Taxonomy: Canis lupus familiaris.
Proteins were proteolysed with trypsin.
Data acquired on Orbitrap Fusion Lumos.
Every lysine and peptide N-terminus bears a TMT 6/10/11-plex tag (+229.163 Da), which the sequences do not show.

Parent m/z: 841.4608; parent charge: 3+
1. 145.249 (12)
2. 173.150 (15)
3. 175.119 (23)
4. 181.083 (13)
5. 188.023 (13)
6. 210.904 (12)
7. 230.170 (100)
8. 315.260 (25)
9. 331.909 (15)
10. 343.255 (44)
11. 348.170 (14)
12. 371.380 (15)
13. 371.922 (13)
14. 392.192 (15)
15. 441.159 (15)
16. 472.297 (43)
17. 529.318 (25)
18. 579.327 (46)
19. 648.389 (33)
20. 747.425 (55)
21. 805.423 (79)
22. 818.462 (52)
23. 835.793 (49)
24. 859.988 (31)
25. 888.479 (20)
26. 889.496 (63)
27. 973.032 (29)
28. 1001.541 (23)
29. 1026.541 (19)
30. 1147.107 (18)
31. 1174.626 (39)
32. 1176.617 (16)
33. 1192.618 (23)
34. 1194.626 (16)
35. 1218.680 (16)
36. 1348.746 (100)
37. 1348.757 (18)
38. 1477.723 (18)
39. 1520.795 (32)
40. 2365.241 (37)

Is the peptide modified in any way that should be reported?
Negative.

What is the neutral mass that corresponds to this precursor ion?
Take the m/z, subtract 1.00728, multiply what remains by 3, and you get 2521.361 Da.

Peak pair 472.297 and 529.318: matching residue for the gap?
The residue matching the gap of 57.021 is glycine (G), residue mass 57.021.

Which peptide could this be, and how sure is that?
LEGFAAALGDGKEPEGIFSR (prob. 99%)

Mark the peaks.
y1 at 175.119, whole tag at 230.170, a1 at 315.260, b1 at 343.255, y3-NH3 at 392.192, b2 at 472.297, b3 at 529.318, y5 at 579.327, b5 at 747.425, y7 at 805.423, b6 at 818.462, precursor-NH3+++ at 835.793, y15++ at 888.479, b7 at 889.496, b10 at 1174.626, y10 at 1348.746, y12 at 1520.795

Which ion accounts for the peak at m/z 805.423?
At m/z 805.423 the ion is y7, which denotes the last 7 residues (PEGIFSR), charge 1+.